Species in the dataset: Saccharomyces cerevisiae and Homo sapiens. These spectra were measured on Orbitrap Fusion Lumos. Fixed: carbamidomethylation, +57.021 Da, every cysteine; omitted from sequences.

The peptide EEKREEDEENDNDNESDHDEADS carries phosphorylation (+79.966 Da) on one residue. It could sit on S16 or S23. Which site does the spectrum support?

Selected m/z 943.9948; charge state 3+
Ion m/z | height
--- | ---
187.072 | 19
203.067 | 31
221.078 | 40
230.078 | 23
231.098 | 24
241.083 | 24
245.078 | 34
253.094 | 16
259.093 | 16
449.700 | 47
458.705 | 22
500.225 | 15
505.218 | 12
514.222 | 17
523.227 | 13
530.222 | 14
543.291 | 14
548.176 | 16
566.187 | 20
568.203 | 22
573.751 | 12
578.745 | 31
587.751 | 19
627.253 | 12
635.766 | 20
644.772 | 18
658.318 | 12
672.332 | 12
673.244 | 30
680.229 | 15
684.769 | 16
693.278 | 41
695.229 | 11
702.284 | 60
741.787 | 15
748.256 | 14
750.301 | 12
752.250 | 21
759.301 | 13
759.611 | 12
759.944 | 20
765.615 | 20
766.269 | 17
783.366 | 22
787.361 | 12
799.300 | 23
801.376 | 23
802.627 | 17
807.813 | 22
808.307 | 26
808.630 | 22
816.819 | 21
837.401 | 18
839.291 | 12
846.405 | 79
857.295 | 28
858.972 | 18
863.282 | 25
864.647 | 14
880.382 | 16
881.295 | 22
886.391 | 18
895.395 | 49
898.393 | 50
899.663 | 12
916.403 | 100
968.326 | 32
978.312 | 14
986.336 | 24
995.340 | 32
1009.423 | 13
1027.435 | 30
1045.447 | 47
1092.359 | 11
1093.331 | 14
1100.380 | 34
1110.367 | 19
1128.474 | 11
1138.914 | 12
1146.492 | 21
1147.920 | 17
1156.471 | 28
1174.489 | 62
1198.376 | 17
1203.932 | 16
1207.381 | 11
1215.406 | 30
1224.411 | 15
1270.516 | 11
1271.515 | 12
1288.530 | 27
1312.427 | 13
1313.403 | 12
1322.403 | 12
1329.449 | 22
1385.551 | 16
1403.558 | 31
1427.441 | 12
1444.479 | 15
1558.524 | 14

Take y2 at 221.078 and y6 at 673.244: this evidence fits S16 and not S23. The modification is assigned to S16: EEKREEDEENDNDNES(+79.97)DHDEADS.

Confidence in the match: strong
Runners-up: EEKREEDEENDNDNESDHDEADS(+79.97) (very weak)
Peak assignments (first sequence): {"221.078": "y2", "673.244": "y6", "259.093": "b2", "543.291": "b4", "672.332": "b5", "801.376": "b6", "916.403": "b7", "458.705": "b7++", "1045.447": "b8", "523.227": "b8++", "1174.489": "b9", "587.751": "b9++", "1288.530": "b10", "644.772": "b10++", "1403.558": "b11", "702.284": "b11++", "759.301": "b12++", "816.819": "b13++", "203.067": "y2-H2O", "857.295": "y8-H3PO4", "986.336": "y9-H3PO4", "1100.380": "y10-H3PO4", "1215.406": "y11-H3PO4", "1329.449": "y12-H3PO4", "1444.479": "y13-H3PO4", "1558.524": "y14-H3PO4", "241.083": "b2-H2O", "783.366": "b6-H2O", "898.393": "b7-H2O", "449.700": "b7-H2O++", "1027.435": "b8-H2O", "514.222": "b8-H2O++", "1156.471": "b9-H2O", "578.745": "b9-H2O++", "1270.516": "b10-H2O", "1271.515": "b10-NH3", "635.766": "b10-H2O++", "1385.551": "b11-H2O", "693.278": "b11-H2O++", "750.301": "b12-H2O++", "807.813": "b13-H2O++", "808.307": "b13-NH3++", "231.098": "a2", "1146.492": "a9", "187.072": "int AD", "230.078": "int ND", "245.078": "int ED", "253.094": "int DH", "530.222": "int REED"}